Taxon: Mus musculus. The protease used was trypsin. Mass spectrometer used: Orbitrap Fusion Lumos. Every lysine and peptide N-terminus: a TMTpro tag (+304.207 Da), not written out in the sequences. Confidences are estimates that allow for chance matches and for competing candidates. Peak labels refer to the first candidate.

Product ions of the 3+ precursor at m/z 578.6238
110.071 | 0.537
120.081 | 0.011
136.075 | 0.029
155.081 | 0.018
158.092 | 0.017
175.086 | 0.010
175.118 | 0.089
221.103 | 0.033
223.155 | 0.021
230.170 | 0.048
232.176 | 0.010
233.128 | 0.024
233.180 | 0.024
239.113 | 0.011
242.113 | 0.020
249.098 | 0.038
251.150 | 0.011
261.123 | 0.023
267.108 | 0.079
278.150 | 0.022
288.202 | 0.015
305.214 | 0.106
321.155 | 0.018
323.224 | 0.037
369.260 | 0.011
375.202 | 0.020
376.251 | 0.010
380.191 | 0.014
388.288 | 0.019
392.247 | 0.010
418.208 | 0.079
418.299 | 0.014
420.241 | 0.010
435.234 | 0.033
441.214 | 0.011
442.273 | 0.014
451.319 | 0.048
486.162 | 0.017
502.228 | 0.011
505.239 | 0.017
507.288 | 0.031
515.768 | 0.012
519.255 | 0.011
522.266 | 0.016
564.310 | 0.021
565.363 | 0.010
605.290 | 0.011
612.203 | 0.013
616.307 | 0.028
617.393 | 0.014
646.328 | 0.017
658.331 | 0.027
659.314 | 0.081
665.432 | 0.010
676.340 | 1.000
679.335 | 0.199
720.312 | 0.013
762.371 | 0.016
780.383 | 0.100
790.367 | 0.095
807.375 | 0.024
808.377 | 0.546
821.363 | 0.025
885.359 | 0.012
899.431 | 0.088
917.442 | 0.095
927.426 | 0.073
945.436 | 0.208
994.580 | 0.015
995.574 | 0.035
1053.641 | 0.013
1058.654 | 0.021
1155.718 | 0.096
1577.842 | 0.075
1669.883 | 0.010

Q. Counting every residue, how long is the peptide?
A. Its length is 12 residues.

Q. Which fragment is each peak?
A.
110.071,imm H
136.075,imm Y
155.081,int. PG
158.092,y1-NH3
175.118,y1
223.155,int. HI-CO
233.128,int. PY-CO
239.113,int. EH-CO
242.113,int. PGS
249.098,int. EH-H2O
251.150,int. HI
261.123,int. PY
267.108,int. EH
305.214,intact tag
321.155,y2-NH3
380.191,int. EHI
418.208,y3-NH3
435.234,y3
502.228,int. PGSPY
505.239,y4-NH3
507.288,b1
519.255,y9-H2O^2
522.266,y4
564.310,b2
605.290,y11-H2O^2
658.331,y6-H2O
659.314,y6-NH3
676.340,y6
679.335,b3
780.383,a4
790.367,b4-H2O
808.377,b4
917.442,a5
927.426,b5-H2O
945.436,b5

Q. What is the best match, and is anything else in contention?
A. W[+15.9949]GDEHIPGSPYR [0.90]

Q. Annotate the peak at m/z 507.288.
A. The peak at m/z 507.288 is the ion b1, which here means the first residue (W), charge 1+.

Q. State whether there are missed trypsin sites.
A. None.